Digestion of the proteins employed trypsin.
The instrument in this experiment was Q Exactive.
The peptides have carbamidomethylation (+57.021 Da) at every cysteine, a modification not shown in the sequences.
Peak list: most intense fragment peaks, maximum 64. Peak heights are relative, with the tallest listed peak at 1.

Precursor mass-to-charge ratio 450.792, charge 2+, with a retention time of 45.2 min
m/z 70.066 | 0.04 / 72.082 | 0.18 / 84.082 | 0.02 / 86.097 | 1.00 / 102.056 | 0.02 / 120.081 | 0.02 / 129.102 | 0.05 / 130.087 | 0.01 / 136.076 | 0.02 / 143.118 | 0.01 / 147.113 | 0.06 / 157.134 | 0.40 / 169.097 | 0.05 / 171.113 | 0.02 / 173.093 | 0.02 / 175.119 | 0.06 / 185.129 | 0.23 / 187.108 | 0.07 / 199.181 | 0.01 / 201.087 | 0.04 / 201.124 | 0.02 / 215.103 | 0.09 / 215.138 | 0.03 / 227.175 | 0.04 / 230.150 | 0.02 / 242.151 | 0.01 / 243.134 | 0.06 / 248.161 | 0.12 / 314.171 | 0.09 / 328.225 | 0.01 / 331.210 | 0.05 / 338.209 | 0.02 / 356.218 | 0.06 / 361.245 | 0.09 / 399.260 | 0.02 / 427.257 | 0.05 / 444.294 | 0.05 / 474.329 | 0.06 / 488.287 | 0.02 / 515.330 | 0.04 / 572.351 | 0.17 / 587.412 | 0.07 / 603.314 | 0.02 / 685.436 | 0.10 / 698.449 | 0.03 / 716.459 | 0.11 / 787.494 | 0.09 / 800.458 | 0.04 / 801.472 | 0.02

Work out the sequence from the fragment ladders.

Precursor m/z = 450.792, charge = 2+, neutral mass = 899.569 Da.

The y-ion series, read from the C-terminus, with a start of 19.018 (water plus a proton):
y1 147.113: +128.095 = K
y2 248.161: +101.048 = T
y3 361.245: +113.084 = L/I
y4 474.329: +113.084 = L/I
y5 587.412: +113.083 = L/I
y6 716.459: +129.047 = E
y7 787.494: +71.035 = A
The gap from the last y ion to the whole peptide (MH+) is 113.08, which corresponds to L/I

b series, reading in from the N-terminus, initial value a proton (1.007):
b2 185.129: +184.122 = a gap consistent with A + L/I
b3 314.171: +129.042 = E
b4 427.257: +113.086 = L/I

Answer: the peptide is LAELLLTK, with calculated mass 899.569 Da. The steps do not tell L from I, so the letters chosen there are not shown by the ladders.

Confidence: 99%
Peak labels: 86.097 (immonium L/I); 157.134 (a_2); 185.129 (b_2); 248.161 (y_2); 716.459 (y_6); 314.171 (b_3); 361.245 (y_3); 787.494 (y_7); 587.412 (y_5); 474.329 (y_4); 243.134 (int EL); 356.218 (int ELL); 147.113 (y_1); 427.257 (b_4); 129.102 (y_1-H2O); 201.087 (int AE); 227.175 (int LL); 698.449 (y_6-H2O); 215.138 (int LT); 230.150 (y_2-H2O); 338.209 (int ELL-H2O); 173.093 (int AE-CO); 102.056 (immonium E); 399.260 (a_4); 84.082 (immonium K-NH3); 199.181 (int LL-CO); 130.087 (y_1-NH3); 328.225 (int LLT)
Likely also present: VDLGALGVR [z=2] - 175.119 (y_1); 215.103 (b_2); 331.210 (y_3); 444.294 (y_4); 515.330 (y_5); 572.351 (y_6); 685.436 (y_7); 800.458 (y_8)